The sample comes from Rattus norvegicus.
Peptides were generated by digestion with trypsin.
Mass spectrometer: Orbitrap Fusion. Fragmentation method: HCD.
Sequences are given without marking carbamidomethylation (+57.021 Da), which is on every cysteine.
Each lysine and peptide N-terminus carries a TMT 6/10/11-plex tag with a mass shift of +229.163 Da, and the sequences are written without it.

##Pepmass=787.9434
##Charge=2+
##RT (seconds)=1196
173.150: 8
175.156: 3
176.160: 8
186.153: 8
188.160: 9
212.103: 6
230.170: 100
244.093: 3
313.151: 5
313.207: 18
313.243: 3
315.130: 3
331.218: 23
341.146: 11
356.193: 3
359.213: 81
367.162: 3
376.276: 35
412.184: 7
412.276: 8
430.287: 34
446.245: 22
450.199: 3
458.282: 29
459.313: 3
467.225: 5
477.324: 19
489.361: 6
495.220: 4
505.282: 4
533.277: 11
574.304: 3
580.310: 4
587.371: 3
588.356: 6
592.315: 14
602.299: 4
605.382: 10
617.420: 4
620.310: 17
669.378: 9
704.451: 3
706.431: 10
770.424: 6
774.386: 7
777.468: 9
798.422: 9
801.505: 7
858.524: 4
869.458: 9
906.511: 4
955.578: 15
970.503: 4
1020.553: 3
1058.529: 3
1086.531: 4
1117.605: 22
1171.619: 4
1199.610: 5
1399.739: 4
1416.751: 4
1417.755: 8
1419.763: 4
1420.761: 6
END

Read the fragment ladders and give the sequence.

The neutral mass is 1573.872 Da for the 2+ precursor at m/z 787.9434.

The y series is read from the C-terminus and starts from water plus a proton (19.018):
y1 376.276: +357.258 = K(+229.16)
y2 489.361: +113.085 = L/I
y3 617.420: +128.059 = Q
y4 704.451: +87.031 = S
y5 801.505: +97.054 = P
y6 858.524: +57.019 = G
y7 955.578: +97.054 = P
MH+ exceeds the last y ion by 619.30, corresponding to a gap, left open

b ladder as read from the N-terminus, with a proton (1.007) as the base:
b1 331.218: +330.211 = T with the terminal +229.16
b2 446.245: +115.027 = D
b3 533.277: +87.032 = S
b4 620.310: +87.033 = S
b6 774.386: +154.076 = a mass that would fit G + P
b? 1086.531: +312.145 = a gap, left open
b? 1199.610: +113.079 = L/I
Beyond the last b ion, up to the whole peptide (MH+, less water): 357.26 = K(+229.16)

The peptide that matches is TDSSPGPSQIK, with a calculated mass of 1573.872 Da. Caveat: nothing in these steps tells L from I.

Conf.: 99%
Assignments:
- 230.170: intact tag
- 313.151: int PSQ
- 331.218: b1
- 376.276: y1
- 446.245: b2
- 467.225: int PGPSQ
- 489.361: y2
- 505.282: a3
- 533.277: b3
- 580.310: int PGPSQI
- 592.315: a4
- 602.299: b4-H2O
- 617.420: y3
- 620.310: b4
- 704.451: y4
- 774.386: b6
- 801.505: y5
- 858.524: y6
- 955.578: y7
- 1058.529: a9
- 1086.531: b9
- 1171.619: a10
- 1199.610: b10